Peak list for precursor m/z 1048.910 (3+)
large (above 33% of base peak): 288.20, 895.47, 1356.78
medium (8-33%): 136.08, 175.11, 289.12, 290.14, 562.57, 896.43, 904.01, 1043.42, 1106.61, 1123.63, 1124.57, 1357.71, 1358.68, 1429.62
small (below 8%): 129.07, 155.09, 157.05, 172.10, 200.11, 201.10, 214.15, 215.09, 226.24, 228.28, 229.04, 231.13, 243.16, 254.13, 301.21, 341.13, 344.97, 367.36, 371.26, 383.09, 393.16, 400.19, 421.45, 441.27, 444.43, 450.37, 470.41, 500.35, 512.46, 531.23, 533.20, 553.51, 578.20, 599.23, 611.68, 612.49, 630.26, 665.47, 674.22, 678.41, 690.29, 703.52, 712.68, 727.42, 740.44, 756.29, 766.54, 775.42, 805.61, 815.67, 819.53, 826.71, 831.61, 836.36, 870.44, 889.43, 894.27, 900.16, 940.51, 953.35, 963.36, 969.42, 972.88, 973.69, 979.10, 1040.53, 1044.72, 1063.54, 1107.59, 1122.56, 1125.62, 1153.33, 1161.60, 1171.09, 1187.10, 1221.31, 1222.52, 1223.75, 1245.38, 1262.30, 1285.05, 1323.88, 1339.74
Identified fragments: y1 +R = 175.11, y2 +L = 288.20, y4 +PD = 500.35, y9 = 1123.63, y9++ = 562.57, y16++ = 895.47, b2++ +RL = 136.08, b3 +T = 371.26, b7 = 740.44, b9 +TV = 940.51, b13 = 1356.78, b14++ +P = 727.42, y9-NH3 = 1106.61, b13-NH3 = 1339.74, b27++ or y27-H2O++ = 1429.62, y9-NH3 iso1 = 1107.59, y9 iso1 = 1124.57, b13 iso1 = 1357.71
Assignment: RLTQIGATVTEADPGVLTVVPPSWRPDLR, 0.99
Mods: none; Bond coverage: 10 of 28; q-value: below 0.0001; Source protein: Phenylalanine--tRNA ligase beta subunit (pheT, I7G3K9); Order not shown by the fragments: R1-L2, Q4-A7, T8-V9, T10-D13, G15-V20, P21-R25, P26-D27

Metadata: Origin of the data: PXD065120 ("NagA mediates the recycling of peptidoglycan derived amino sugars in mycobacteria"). The sample is from Mycolicibacterium smegmatis. Sample conditions: material: whole cells; medium: Middlebrook 7H9; time: mid-exponential phase (OD600 0.8); genotype: nagA deletion mutant. Cleavage enzyme: trypsin. Data acquired on Orbitrap Fusion. MS2 resolution: low (0.5 m/z tolerance).